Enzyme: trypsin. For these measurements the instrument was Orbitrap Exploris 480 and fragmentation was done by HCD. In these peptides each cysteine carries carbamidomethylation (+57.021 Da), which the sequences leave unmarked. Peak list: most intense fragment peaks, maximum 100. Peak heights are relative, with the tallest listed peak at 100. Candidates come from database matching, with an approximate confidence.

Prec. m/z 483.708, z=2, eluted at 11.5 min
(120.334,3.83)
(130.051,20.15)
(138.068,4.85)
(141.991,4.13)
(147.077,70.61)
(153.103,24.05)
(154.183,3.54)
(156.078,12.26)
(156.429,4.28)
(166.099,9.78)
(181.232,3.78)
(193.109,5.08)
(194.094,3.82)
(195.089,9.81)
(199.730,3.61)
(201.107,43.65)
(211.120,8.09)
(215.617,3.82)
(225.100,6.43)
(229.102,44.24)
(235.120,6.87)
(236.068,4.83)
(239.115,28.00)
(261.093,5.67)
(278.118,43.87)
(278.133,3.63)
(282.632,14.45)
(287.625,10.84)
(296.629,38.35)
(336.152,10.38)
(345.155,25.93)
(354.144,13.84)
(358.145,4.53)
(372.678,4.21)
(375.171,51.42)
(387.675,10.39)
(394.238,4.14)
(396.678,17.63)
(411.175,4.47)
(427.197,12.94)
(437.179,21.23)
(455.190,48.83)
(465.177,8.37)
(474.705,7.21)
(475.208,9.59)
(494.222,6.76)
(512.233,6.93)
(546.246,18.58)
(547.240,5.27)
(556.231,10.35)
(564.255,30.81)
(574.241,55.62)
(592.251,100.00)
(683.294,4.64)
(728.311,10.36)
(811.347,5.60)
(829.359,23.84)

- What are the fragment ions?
  147.077 is y1 +Q, 278.118 is y2 +M, 375.171 is y3 +P, 512.233 is y4 +H, 728.311 is y6 +TD, 829.359 is y7 +T, 239.115 is b2 +HT, 455.190 is b4 +TD, 592.251 is b5 +H, 296.629 is b5^2, 345.155 is b6^2 +P, 130.051 is y1-NH3, 261.093 is y2-NH3, 358.145 is y3-NH3, 494.222 is y4-H2O, 811.347 is y7-H2O, 437.179 is b4-H2O, 574.241 is b5-H2O, 287.625 is b5-H2O^2, 336.152 is b6-H2O^2, 211.120 is a2, 427.197 is a4, 564.255 is a5, 474.705 is parent-H2O^2, 201.107 is int. PM-CO, 229.102 is int. PM, 235.120 is int. HP, 354.144 is int. TDH

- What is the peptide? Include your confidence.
    HTTDHPMQ [99%]